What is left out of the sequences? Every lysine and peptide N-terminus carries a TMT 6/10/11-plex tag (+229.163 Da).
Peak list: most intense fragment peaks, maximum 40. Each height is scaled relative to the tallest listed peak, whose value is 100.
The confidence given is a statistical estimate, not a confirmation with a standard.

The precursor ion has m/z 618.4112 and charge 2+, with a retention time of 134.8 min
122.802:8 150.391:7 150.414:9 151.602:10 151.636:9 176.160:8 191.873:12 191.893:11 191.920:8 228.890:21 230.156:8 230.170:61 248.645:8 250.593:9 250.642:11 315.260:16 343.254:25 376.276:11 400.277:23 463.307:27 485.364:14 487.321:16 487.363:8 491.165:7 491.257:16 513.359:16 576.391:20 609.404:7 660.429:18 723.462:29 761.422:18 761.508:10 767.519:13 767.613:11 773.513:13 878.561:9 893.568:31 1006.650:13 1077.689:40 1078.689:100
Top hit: IGIFLSK, firm
Elemental formula: C54[13C]8H104N10[15N]2O13 | Bonds covered: 6 of 6 | Taxon: Lacticaseibacillus rhamnosus | Measured neutral mass: 1234.808 Da | Order not shown by the fragments: none
Annotated peaks:
230.170  intact tag
315.260  a1
343.254  b1
376.276  y1
400.277  b2
463.307  y2
485.364  a3
513.359  b3
576.391  y3
609.404  p-H2O²⁺
660.429  b4
723.462  y4
773.513  b5
893.568  y6

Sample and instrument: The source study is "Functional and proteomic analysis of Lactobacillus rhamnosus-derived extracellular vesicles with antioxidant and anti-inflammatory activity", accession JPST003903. Species sampled: Lacticaseibacillus rhamnosus. Sample details: strain: BS-Pro-8 (KCTC 15876BP); material: bacterial vesicles (extracellular vesicles and cell-derived vesicles, pooled); method: TMT 6-plex, nano-LC C18, Orbitrap Exploris 480; tmt channels: extracellular vesicles and cell-derived vesicles. Protein digestion was performed with trypsin. Fragmented using HCD.